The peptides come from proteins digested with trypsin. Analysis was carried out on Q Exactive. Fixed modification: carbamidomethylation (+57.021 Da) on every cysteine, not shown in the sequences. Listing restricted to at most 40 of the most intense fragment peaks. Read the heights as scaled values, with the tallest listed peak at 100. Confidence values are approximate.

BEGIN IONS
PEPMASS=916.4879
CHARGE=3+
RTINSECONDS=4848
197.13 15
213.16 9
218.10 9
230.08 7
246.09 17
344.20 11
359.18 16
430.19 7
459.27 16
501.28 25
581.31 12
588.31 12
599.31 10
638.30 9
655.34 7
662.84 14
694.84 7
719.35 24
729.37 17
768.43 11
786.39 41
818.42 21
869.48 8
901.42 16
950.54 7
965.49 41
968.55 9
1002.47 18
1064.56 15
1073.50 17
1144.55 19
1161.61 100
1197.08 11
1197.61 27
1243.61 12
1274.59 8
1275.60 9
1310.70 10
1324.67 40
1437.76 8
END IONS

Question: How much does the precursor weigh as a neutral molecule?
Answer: Subtract 1.00728 from the m/z and multiply the result by 3: 2746.442 Da.

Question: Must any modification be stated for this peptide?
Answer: No, none to report.

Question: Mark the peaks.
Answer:
y(4): 459.27
y(5) +E: 588.31
y(6) +M: 719.35
y(7) +V: 818.42
y(8) +F: 965.49
y(9) +V: 1064.56
y(10) +P: 1161.61
y(10)^2: 581.31
y(11) +Y: 1324.67
y(11)^2: 662.84
y(12) +I: 1437.76
b(2) +LV: 213.16
b(6): 655.34
b(7) +L: 768.43
b(8) +T: 869.48
b(9) +V: 968.55
b(11) +ND: 1197.61
b(12) +L: 1310.70
b(9)-18: 950.54
internal PV: 197.13
internal ND: 230.08
internal PVF: 344.20
internal TVND: 430.19

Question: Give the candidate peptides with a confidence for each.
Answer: LVAENQLTVNDLIYPVFVMEGINR - very strong, 99%
Likely also present: NMITGAAQM[Oxidation]DGAILVVAATDGPMPQTR, charge 3, m/z 915.79; its peaks: b(2) 246.09, b(3) 359.18, y(4) 501.28, y(6) 729.37, y(7) 786.39, y(8) 901.42, y(9) 1002.47, y(10) 1073.50, y(11) 1144.55, y(12) 1243.61